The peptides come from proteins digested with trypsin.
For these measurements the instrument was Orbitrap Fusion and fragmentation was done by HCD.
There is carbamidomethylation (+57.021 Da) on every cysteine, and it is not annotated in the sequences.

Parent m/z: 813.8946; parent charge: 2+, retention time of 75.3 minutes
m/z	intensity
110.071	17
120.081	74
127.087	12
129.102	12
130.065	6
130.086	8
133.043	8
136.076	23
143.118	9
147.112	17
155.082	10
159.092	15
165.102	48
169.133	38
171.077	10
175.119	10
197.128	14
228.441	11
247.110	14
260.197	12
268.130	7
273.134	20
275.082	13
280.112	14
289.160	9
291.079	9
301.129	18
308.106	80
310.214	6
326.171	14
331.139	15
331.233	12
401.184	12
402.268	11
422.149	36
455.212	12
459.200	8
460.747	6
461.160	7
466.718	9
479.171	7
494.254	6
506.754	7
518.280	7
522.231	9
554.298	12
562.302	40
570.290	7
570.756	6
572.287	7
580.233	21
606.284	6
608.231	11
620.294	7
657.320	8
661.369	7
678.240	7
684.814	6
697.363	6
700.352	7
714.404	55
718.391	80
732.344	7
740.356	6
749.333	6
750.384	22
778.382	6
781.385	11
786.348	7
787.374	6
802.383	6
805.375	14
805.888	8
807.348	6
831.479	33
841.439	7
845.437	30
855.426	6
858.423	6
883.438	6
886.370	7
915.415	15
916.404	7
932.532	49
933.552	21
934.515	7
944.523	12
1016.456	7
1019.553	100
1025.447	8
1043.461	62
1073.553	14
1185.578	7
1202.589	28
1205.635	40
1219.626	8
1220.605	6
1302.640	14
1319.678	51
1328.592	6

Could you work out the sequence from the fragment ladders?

Precursor: m/z 813.8946; charge: 2+; neutral mass: 1625.775 Da.

y-ion series, C-terminus onward, starting at 19.018 (water plus a proton):
y1 147.112: +128.094 = K
y2 260.197: +113.085 = L/I
y3 331.233: +71.036 = A
y4 402.268: +71.035 = A
y5 562.302: +160.034 = C(+57.02)
y6 661.369: +99.067 = V
y7 718.391: +57.022 = G
y8 831.479: +113.088 = L/I
y9 932.532: +101.053 = T
y10 1019.553: +87.021 = S
y11 1205.635: +186.082 = W
y12 1319.678: +114.043 = N
Gap from the last y ion to MH+: 307.10 = possibly C(+57.02) + F (order not shown)

b series, N-terminal end first, starting from the mass of a proton (1.007):
b2 308.106: +307.099 = possibly C(+57.02) + F (order not shown)
b3 422.149: +114.043 = N
b4 608.231: +186.082 = W

Together the steps give <307.099>NWSTLGVCAALK, with each open stretch written as its mass. L stands for leucine or isoleucine, which have the same mass.

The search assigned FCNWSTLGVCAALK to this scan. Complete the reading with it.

307.099 Da is FC(+57.02), whose residues add up to 307.099.
Whole peptide: calculated 1625.769 Da, measured 1625.775.

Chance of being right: 99%
Peak labels:
- 1019.55: y(10)
- 308.11: b(2)
- 718.39: y(7)
- 120.08: F immonium
- 1319.68: y(12)
- 932.53: y(9)
- 562.30: y(5)
- 1205.64: y(11)
- 422.15: b(3)
- 831.48: y(8)
- 580.23: a(4)
- 273.13: internal NW-28
- 301.13: internal NW
- 147.11: y(1)
- 159.09: W immonium
- 1302.64: y(12)-17
- 805.38: parent-17^2
- 280.11: a(2)
- 275.08: internal CN
- 129.10: y(1)-18
- 331.23: y(3)
- 260.20: y(2)
- 608.23: b(4)
- 402.27: y(4)
- 130.09: y(1)-17
- 133.04: C(cam) immonium
- 661.37: y(6)
- 461.16: internal CNW
- 678.24: b(5)-17
- 740.36: y(13)^2